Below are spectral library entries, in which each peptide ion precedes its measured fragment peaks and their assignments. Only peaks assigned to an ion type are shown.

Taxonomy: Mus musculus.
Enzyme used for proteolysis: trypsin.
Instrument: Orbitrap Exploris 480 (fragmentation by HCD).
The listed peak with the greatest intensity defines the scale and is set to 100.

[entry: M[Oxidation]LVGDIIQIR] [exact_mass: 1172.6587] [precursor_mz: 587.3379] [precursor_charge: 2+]
Product m/z           Relative intensity    assignment
175.1195              19.7                  y1
197.1290              18.4                  b2-CH4SO
233.1313              76.7                  a2
261.1273              33.3                  b2
360.1962              31.0                  b3
529.3411              14.8                  y4
555.3422              8.2                   p-CH4SO²⁺
578.8300              14.7                  p-NH3²⁺
642.4357              35.2                  y5
757.4453              10.5                  y6
814.4760              100.0                 y7
913.5484              81.3                  y8
1026.6365             9.4                   y9
Certainty: secure

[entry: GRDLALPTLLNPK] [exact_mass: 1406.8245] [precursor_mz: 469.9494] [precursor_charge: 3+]
Product m/z           Relative intensity    assignment
244.1673              30.8                  y2
358.2067              10.0                  y3
391.7431              12.0                  y7²⁺
485.2826              31.7                  a5
513.2768              100.0                 b5
584.3801              25.8                  y5
598.3675              33.9                  a6
626.3651              68.9                  b6
685.4316              26.8                  y6
764.4799              10.1                  y7-H2O
782.4750              28.9                  y7
Certainty: secure

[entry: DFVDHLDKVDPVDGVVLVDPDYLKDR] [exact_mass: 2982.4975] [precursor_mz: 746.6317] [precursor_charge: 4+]
Product m/z           Relative intensity    assignment
213.0881              10.7                  int. DP
235.1090              20.9                  a2
263.1042              16.6                  b2
272.1251              13.6                  int. VDG
312.1563              13.2                  int. VDP
453.7383              100.0                 y7²⁺
511.2491              14.2                  y8²⁺
531.3185              10.8                  y4
592.7850              35.2                  b10²⁺
614.2598              12.7                  b5
690.8361              14.6                  b12²⁺
694.3922              34.8                  y5
727.3394              20.6                  b6
776.8687              15.6                  b14²⁺
777.3701              17.7                  b14²⁺ 13C
809.4172              15.3                  y6
817.3893              12.8                  b15-H2O²⁺
826.4067              44.4                  b15²⁺
842.3659              13.3                  b7
875.9315              23.1                  b16²⁺
876.4346              38.7                  b16²⁺ 13C
906.4678              94.7                  y7
1021.4965             42.8                  y8
1120.5664             26.6                  y9
1184.5626             27.6                  b10
Certainty: secure